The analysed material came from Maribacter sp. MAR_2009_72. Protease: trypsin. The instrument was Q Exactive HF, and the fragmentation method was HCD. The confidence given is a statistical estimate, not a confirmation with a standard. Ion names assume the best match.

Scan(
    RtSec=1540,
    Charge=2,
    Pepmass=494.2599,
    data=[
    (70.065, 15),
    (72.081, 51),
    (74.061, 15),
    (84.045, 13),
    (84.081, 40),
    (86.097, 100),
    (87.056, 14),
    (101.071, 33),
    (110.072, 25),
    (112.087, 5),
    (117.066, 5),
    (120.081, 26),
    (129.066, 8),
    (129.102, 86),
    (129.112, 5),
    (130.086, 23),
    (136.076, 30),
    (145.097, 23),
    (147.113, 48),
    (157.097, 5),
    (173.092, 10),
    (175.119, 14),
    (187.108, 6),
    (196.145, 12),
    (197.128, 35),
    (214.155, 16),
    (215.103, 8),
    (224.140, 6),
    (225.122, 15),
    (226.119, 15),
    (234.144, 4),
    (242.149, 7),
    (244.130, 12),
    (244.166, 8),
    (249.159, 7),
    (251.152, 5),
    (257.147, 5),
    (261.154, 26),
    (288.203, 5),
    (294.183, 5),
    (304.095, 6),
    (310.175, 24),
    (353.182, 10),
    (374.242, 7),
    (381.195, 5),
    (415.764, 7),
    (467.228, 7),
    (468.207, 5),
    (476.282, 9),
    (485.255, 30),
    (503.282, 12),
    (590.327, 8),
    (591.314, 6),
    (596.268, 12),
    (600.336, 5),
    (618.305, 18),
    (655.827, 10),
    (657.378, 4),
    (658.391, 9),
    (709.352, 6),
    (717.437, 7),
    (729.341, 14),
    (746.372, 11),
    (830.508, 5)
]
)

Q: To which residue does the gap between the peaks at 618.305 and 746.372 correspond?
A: Difference 128.067, in line with glutamine (Q) (residue mass 128.059).

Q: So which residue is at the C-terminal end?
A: K, lysine.

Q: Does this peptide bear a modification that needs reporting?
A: No reportable modification.

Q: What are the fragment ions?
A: 84.045 Imm-E-H2O; 84.081 Imm-K-NH3; 86.097 Imm-L/I; 87.056 Imm-N; 101.071 a1; 129.102 y1-H2O; 130.086 y1-NH3; 147.113 y1; 214.155 a2; 224.140 b2-H2O; 225.122 b2-NH3; 242.149 b2; 244.130 y2-NH3; 261.154 y2; 353.182 b3-NH3; 374.242 y3; 467.228 b4-H2O; 468.207 b4-NH3; 485.255 p-H2O^2; 503.282 y4; 596.268 b5-H2O; 618.305 y5; 709.352 b6-H2O; 729.341 y6-NH3; 746.372 y6

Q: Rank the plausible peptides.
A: QLQDEINK - 99%